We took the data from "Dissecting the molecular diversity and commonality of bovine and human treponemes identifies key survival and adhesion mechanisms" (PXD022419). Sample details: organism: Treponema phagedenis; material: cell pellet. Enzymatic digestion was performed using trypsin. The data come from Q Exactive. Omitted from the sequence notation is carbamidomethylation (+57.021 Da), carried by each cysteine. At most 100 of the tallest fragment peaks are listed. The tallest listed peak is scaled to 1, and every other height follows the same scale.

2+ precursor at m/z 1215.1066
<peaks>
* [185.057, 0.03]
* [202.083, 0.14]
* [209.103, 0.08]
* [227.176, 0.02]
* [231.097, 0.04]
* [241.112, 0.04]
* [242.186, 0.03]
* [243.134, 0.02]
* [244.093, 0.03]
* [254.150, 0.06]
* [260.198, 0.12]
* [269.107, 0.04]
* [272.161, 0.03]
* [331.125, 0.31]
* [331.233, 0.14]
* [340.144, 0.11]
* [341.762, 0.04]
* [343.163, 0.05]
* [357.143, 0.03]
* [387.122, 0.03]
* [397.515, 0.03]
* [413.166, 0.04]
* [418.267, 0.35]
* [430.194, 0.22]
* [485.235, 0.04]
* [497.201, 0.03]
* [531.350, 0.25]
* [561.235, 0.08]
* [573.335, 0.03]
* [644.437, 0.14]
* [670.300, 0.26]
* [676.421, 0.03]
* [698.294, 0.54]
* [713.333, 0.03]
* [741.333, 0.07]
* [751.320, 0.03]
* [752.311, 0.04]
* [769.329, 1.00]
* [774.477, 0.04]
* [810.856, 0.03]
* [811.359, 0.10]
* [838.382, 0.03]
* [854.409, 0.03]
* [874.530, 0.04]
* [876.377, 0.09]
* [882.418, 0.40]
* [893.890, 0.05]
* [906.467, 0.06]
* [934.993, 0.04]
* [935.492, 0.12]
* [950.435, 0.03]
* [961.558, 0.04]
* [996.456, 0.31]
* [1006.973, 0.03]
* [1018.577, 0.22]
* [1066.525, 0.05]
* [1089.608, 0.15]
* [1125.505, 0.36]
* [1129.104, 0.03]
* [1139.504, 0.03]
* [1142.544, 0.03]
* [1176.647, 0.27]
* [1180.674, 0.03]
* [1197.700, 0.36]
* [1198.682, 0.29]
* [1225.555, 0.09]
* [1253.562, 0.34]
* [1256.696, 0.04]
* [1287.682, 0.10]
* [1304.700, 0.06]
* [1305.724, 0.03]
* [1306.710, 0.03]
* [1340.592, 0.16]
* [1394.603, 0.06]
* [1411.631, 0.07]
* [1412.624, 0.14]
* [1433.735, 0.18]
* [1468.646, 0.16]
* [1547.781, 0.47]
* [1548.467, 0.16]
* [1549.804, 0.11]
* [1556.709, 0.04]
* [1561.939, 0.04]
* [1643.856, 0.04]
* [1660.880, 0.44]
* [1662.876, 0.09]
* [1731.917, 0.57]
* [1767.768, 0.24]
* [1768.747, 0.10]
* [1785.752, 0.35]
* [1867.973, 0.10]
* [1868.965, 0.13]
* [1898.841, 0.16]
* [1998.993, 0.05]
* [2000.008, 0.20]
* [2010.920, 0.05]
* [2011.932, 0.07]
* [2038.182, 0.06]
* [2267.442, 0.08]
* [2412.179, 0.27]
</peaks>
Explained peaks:
y2 +IK	260.198
y3 +A	331.233
y4 +S	418.267
y5 +L	531.350
y6 +I	644.437
y8 +TQ(+0.98)	874.530
y9 +S	961.558
y10 +G	1018.577
y11 +A	1089.608
y12 +S	1176.647
y13 +Q	1304.700
y14 +E	1433.735
y15 +N	1547.781
y16 +L	1660.880
y17 +A	1731.917
y18 +H	1868.965
y18++	934.993
y19 +M	2000.008
b2 +SN	202.083
b3 +E	331.125
b4 +V	430.194
b5 +M	561.235
b6 +H	698.294
b7 +A	769.329
b8 +L	882.418
b9 +N	996.456
b10 +E	1125.505
b11 +Q	1253.562
b12 +S	1340.592
b13 +A	1411.631
b14 +G	1468.646
b18	1898.841
b19 +L	2011.932
y2-H2O	242.186
y13-NH3	1287.682
y16-NH3	1643.856
b2-NH3	185.057
b4-NH3	413.166
b7-H2O	751.320
b7-NH3	752.311
b13-NH3	1394.603
b17-H2O	1767.768
b17-NH3	1768.747
a6	670.300
a7	741.333
internal HA	209.103
internal IL	227.176
internal TQ(+0.98)	231.097
internal MH-CO	241.112
internal Q(+0.98)I	243.134
internal NE	244.093
internal LSA-H2O	254.150
internal MH	269.107
internal LSA	272.161
internal MHA	340.144
internal NEV	343.163
internal LNEQ	485.235
Ranking:
* SNEVMHALNEQSAGSTQ(+0.98)ILSAIK	98%
Modified residues: deamidation on Q17
Chemical formula: C101H169N29O38S
Protein match: Methyl-accepting chemotaxis protein (FUT82_16140, A0A0B7GWI5)
Residues: 512-534
Precursor neutral mass: 2428.199 Da
Order not shown by the fragments: S1-N2, T16-Q17, I22-K23